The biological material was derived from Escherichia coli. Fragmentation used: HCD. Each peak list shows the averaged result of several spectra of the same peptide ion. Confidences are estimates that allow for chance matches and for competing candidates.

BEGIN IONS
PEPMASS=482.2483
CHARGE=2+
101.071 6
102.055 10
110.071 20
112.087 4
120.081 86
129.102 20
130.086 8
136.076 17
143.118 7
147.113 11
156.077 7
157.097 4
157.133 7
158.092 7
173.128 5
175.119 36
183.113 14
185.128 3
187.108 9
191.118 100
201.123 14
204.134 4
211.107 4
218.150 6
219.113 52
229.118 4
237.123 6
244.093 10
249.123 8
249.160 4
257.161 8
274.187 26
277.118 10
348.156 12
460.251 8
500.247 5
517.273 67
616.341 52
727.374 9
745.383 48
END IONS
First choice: AFEVGGEVR (0.99)
PTMs: none | Calculated monoisotopic mass: 962.4821 Da | Order not shown by the fragments: A1-F2, G6-E7
Peak assignments:
m/z 191.118: a2
m/z 120.081: imm F
m/z 517.273: y5
m/z 219.113: b2
m/z 616.341: y6
m/z 745.383: y7
m/z 175.119: y1
m/z 274.187: y2
m/z 129.102: internal-VG-CO
m/z 201.123: internal-EV-CO
m/z 348.156: b3
m/z 102.055: imm E
m/z 277.118: internal-FE
m/z 244.093: internal-GGE
m/z 727.374: y7-H2O
m/z 249.123: internal-FE-CO
m/z 257.161: y2-NH3
m/z 460.251: y4
m/z 158.092: y1-NH3
m/z 500.247: y5-NH3
m/z 157.097: internal-VG
m/z 211.107: internal-EV-H2O
m/z 112.087: imm R-NH3
m/z 229.118: internal-EV